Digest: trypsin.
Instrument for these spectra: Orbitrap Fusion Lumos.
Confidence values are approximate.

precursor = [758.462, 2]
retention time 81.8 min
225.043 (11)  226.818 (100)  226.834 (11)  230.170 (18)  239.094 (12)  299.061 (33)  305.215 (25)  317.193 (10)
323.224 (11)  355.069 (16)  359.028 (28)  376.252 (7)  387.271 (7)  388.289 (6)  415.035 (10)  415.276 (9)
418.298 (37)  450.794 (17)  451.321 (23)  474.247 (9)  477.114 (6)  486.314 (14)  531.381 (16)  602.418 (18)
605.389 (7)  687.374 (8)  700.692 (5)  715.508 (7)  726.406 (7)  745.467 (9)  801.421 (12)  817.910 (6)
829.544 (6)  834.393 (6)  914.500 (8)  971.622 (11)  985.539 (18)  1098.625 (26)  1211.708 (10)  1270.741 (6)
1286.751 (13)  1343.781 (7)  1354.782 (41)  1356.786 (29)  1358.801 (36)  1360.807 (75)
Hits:
1) [TMTpro]-LLALNAAVEAAR (0.95)
Formula: C61[13C]7H119N17[15N]2O19
Theoretical neutral mass: 1514.9105 Da
Explained intensity: 25%
Bonds covered: 7 of 11
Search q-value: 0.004
Peptide ends: one end was not made by the enzyme
Residues the ladder does not order: V8-E9, A10-R12
Fragment annotation:
* 418.298 = b1
* 1098.625 = y11
* 305.215 = whole tag
* 985.539 = y10
* 602.418 = b3
* 531.381 = b2
* 801.421 = y8
* 971.622 = b7
* 317.193 = y3
* 914.500 = y9
* 687.374 = y7
* 715.508 = b4
* 829.544 = b5